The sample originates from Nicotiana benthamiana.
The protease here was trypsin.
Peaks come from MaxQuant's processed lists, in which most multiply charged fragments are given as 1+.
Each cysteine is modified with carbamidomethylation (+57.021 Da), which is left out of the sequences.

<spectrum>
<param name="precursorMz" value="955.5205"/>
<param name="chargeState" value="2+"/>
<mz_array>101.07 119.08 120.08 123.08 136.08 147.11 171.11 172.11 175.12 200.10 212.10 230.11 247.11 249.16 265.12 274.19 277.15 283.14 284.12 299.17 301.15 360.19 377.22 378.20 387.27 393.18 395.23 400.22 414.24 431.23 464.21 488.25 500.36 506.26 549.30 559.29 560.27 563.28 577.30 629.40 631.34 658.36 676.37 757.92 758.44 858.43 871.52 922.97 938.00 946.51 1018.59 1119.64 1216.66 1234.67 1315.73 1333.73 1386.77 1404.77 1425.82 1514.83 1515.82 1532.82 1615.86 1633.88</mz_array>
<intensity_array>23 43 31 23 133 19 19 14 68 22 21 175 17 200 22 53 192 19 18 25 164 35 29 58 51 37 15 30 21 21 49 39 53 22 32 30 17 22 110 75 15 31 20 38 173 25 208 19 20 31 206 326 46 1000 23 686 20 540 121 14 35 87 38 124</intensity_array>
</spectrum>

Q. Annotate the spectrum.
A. 175.12 is y1 +R; 274.19 is y2 +V; 387.27 is y3 +I; 500.36 is y4 +L; 629.40 is y5 +E; 758.44 is y6 +E; 871.52 is y7 +L; 1018.59 is y8 +F; 1119.64 is y9 +T; 1234.67 is y10 +D; 1333.73 is y11 +V; 1404.77 is y12 +A; 1532.82 is y13 +Q; 1633.88 is y14 +T; 277.15 is b2 +LY; 378.20 is b3 +T; 506.26 is b4 +Q; 577.30 is b5 +A; 676.37 is b6 +V; 1216.66 is y10-H2O; 1315.73 is y11-H2O; 1386.77 is y12-H2O; 757.92 is y13-H2O++; 1615.86 is y14-H2O; 360.19 is b3-H2O; 488.25 is b4-H2O; 559.29 is b5-H2O; 560.27 is b5-NH3; 658.36 is b6-H2O; 249.16 is a2; 549.30 is a5; 946.51 is precursor-H2O++; 171.11 is AV internal; 172.11 is QA-CO internal; 200.10 is QA internal; 212.10 is TQ-H2O internal; 230.11 is TQ internal; 247.11 is YT-H2O internal; 265.12 is YT internal; 283.14 is TQA-H2O internal; 299.17 is QAV internal; 301.15 is TQA internal; 393.18 is YTQ internal; 400.22 is TQAV internal; 464.21 is YTQA internal; 101.07 is imm. Q; 120.08 is imm. F; 136.08 is imm. Y

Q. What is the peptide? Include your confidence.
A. LYTQAVDTFLEELIVR 0.99

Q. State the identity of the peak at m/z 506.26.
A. It is b4 at m/z 506.26: the first 4 residues (LYTQ), charge 1+.

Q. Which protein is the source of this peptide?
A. Deoxyribodipyrimidine photo-lyase (LOC104216412, A0A1U7VS50, Nicotiana sylvestris), residues 292 to 307; number of other genes with the same peptide: 2.